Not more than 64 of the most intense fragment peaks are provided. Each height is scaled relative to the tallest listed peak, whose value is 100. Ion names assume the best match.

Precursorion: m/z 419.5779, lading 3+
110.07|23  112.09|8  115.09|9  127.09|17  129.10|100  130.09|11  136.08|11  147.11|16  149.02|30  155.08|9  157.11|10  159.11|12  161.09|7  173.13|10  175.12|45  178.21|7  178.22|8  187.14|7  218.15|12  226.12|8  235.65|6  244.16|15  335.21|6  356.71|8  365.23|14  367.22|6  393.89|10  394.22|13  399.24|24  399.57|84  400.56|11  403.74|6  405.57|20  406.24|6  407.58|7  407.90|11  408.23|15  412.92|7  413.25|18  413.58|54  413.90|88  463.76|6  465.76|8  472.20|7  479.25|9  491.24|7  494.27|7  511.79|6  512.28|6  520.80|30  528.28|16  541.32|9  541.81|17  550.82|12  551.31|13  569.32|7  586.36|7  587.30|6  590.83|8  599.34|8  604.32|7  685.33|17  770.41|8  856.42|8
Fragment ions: [(175.12, "y1"), (244.16, "y3^2"), (365.23, "y5^2"), (494.27, "y7^2"), (550.82, "y8^2"), (399.24, "b3"), (528.28, "b4"), (770.41, "b6"), (463.76, "b7^2"), (541.81, "b8^2"), (157.11, "y1-H2O"), (235.65, "y3-NH3^2"), (599.34, "y4-NH3"), (356.71, "y5-NH3^2"), (127.09, "b2-NH3^2"), (413.58, "precursor-H2O^3"), (413.90, "precursor-NH3^3"), (112.09, "imm(R-NH3)"), (551.31, "y8^2 M+1")]
Assignment: RLEELERRR
Estimated confidence: 0.99
PTMs: none; Formula: C51H93N21O16; Mass error: +0.8 ppm; Bond coverage: 7 of 8; Protein match: Mitogen-activated protein kinase kinase kinase kinase 4 (MAP4K4, O95819); Protein positions: 437-445; Organism: Homo sapiens; Residues whose order the peaks leave open: L5-E6

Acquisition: Species of origin: Homo sapiens. Experimental condition: extract: HLA-I bound peptides (immunoprecipitation). The peptides under study were measured in the absence of a protease digestion step. Acquisition details: instrument Orbitrap Fusion Lumos, fragmentation HCD.